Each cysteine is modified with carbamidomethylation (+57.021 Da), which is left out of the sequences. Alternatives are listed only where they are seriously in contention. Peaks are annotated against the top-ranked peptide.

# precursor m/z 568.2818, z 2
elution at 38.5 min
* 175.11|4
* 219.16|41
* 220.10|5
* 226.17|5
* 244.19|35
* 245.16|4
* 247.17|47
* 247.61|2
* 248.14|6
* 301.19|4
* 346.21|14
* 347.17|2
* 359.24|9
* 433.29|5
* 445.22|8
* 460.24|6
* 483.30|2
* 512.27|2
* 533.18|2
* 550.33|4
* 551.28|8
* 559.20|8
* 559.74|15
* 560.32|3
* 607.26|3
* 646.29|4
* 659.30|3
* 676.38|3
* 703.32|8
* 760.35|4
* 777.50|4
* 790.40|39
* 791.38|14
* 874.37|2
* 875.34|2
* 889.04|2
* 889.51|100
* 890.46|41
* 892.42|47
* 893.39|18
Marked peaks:
  219.16 a2
  226.17 y2-H2O
  244.19 y2
  247.17 b2
  346.21 b3
  359.24 y3
  433.29 b4
  445.22 y8^2
  460.24 y4
  559.20 precursor-H2O^2
  659.30 b6-NH3
  676.38 b6
  703.32 y6
  760.35 b7-NH3
  777.50 b7
  790.40 y7
  791.38 y7 isotope
  874.37 b8-H2O
  875.34 b8-NH3
  889.51 y8
  890.46 y8 isotope
  892.42 b8
  893.39 b8 isotope
Peptide: FVVSNETDPK - near certain
Modifications: none
Explained intensity: 86%
Cleavages seen: 6 of 9
From protein: Serine/threonine protein phosphatase 2A regulatory subunit (AB1Y20_015384, A0AB34K0Q9)
Protein's organism: Prymnesium parvum
Neutral mass: 1134.549 Da

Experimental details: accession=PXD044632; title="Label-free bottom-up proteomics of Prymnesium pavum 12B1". The sample under study is from Prymnesium parvum. The sample: strain: 12B1; material: lyophilized cell pellet; extract: tryptic peptides (urea/SDS lysate). The protein sample was treated with trypsin for digestion. Fragmentation by CID; spectra measured on Orbitrap Fusion. Fragment masses are of low resolution, good to about 0.5 m/z.